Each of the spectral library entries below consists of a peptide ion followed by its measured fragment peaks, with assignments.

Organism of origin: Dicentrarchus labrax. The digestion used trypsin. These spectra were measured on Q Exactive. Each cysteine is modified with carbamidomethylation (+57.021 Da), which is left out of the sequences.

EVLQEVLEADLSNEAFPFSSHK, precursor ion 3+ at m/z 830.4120
183.113	21	?
185.165	7	internal-VL-CO
201.124	63	a2+
202.082	4	internal-SN
211.108	10	b2-H2O+
213.160	7	internal-VL
215.139	4	internal-LE-CO
225.123	6	internal-LE-H2O
229.118	45	b2+
240.098	4	internal-QE-H2O
241.082	4	?
242.150	27	internal-LQ
243.134	13	internal-LE
244.093	5	internal-NE
258.109	17	internal-QE
266.161	6	y2-H2O+
284.172	11	y2+
296.197	4	?
298.103	6	internal-EAD-H2O
314.171	6	internal-LEA
315.130	4	internal-NEA
316.114	7	internal-EAD
324.192	18	b3-H2O+
339.167	4	internal-QEV-H2O
340.150	7	?
341.219	6	internal-VLQ
342.202	17	b3+
351.682	4	y6++
354.167	4	?
357.177	11	internal-QEV
371.193	14	internal-LQE
425.239	5	?
429.198	10	internal-LEAD
441.270	4	?
452.250	8	b4-H2O+
453.233	9	b4-NH3+
458.236	13	y4+
470.261	10	b4+
528.262	6	?
542.283	4	?
556.253	9	internal-PFSSH
574.262	6	?
581.293	14	b5-H2O+
582.285	4	?
599.303	9	b5+
605.304	6	y5+
684.346	10	y6-H2O+
698.372	7	b6+
702.357	100	y6+
849.426	33	y7+
920.464	27	y8+
1007.498	18	?
1031.497	4	y9-H2O+
1049.505	9	y9+
1120.584	7	?
1163.549	16	y10+
1219.651	6	?
1233.563	5	y11-NH3+
1250.581	27	y11+
1363.666	9	y12+
1478.693	9	y13+
1549.733	10	y14+
1678.766	6	y15+
1792.858	4	?
Probability: 0.99

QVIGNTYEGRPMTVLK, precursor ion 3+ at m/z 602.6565
129.066	11	?
129.102	73	y1-H2O+
130.086	66	y1-NH3+
136.076	22	imm(Y)
145.097	10	?
147.113	100	y1+
155.118	14	?
167.093	12	?
171.113	10	internal-IG
172.072	9	internal-GN
173.092	26	?
175.119	17	?
182.129	90	?
183.113	78	internal-TV-H2O
185.165	19	?
195.088	15	?
200.140	73	a2+
201.124	10	internal-TV
210.124	48	b2-H2O+
211.108	9	b2-NH3+
212.103	16	?
228.134	32	b2+
240.135	10	?
242.187	12	y2-H2O+
260.197	56	y2+
272.160	25	?
285.156	10	internal-IGN
323.208	11	b3-H2O+
446.261	12	?
561.314	10	?
596.654	12	parent-H2O+++
597.323	19	y10++
648.348	14	?
660.382	14	?
682.425	22	?
688.407	11	y6+
702.390	11	?
704.868	15	y12++
715.352	11	b13-H2O++
715.852	22	?
724.863	10	y13-NH3++
725.367	16	y13-NH3++ iso1
732.382	17	?
733.378	54	y13++
764.883	19	b14-H2O++
789.921	25	y14++
790.422	39	y14++ iso1
816.431	10	?
833.429	35	?
862.435	12	?
883.410	10	?
893.522	22	?
901.528	15	y8+
913.485	16	?
932.495	21	?
936.427	9	?
1013.554	9	y9-NH3+
1030.571	20	y9+
1178.565	15	?
1193.637	18	y10+
1206.558	19	?
1291.647	11	?
1319.643	18	?
1320.644	23	?
Probability: 0.99

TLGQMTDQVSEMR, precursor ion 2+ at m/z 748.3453
103.516	2	?
104.053	7	imm(M)
108.718	2	?
111.079	2	?
120.081	4	?
121.176	2	?
125.429	2	?
129.066	4	?
129.102	3	?
129.607	2	?
130.086	3	?
143.118	6	?
147.113	3	?
158.092	3	y1-NH3+
159.092	2	?
169.061	8	?
175.119	12	y1+
181.098	2	?
186.087	19	internal-GQ
186.620	2	?
187.144	100	a2+
187.152	5	?
213.087	4	?
215.139	36	b2+
217.082	3	internal-TD
225.159	2	?
253.154	4	?
254.150	4	b3-H2O+
255.313	3	?
259.108	3	?
271.417	2	?
272.160	5	b3+
283.353	3	?
285.382	2	?
289.132	5	y2-NH3+
289.187	12	?
292.077	2	?
306.159	18	y2+
382.208	4	b4-H2O+
400.218	5	b4+
418.174	4	y3-NH3+
435.201	6	y3+
491.444	2	?
493.173	2	?
513.249	3	b5-H2O+
522.234	29	y4+
537.702	2	?
603.763	3	y10-H2O++
621.301	13	y5+
732.342	2	?
856.475	3	?
864.386	21	y7+
895.464	3	?
912.093	3	?
923.621	3	?
948.410	3	y8-NH3+
965.434	53	y8+
982.961	3	?
1078.459	4	y9-H2O+
1096.473	42	y9+
1114.341	3	?
1224.524	3	y10+
1264.524	3	y11-NH3+
1281.555	37	y11+
Probability: 0.99